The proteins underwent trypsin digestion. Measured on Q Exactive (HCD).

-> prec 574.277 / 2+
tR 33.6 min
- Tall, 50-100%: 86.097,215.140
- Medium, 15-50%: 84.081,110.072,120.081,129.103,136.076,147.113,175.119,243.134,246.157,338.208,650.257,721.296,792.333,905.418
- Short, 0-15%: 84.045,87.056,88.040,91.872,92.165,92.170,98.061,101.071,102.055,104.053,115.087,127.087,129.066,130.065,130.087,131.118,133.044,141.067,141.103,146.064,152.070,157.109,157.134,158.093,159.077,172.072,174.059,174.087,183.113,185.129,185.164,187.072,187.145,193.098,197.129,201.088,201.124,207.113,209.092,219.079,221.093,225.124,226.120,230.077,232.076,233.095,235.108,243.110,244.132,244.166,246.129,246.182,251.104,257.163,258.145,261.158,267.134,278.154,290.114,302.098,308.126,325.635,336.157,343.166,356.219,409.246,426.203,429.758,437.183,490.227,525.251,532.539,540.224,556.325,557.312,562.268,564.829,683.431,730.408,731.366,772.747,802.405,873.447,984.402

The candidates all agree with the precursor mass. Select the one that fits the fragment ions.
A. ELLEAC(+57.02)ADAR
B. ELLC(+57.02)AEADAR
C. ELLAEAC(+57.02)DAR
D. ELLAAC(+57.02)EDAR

D, sequence ELLAAC(+57.02)EDAR. b and y ion matches: 6 for A, 6 for B, 7 for C and 10 for D.

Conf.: very strong
Labelled peaks:
86.097: imm L/I
215.140: a2
792.333: y7
721.296: y6
243.134: b2
246.157: y2
175.119: y1
650.257: y5
905.418: y8
338.208: b3-H2O
84.045: imm E-H2O
102.055: a1
185.129: LA internal
157.134: LA-CO internal
225.124: b2-H2O
356.219: b3
409.246: b4-H2O
325.635: y5(2+)
490.227: y4
88.040: imm D
159.077: DA-CO internal
232.076: AC(+57.02) internal
187.072: DA internal
158.093: y1-NH3
133.044: imm C(cam)
157.109: y1-H2O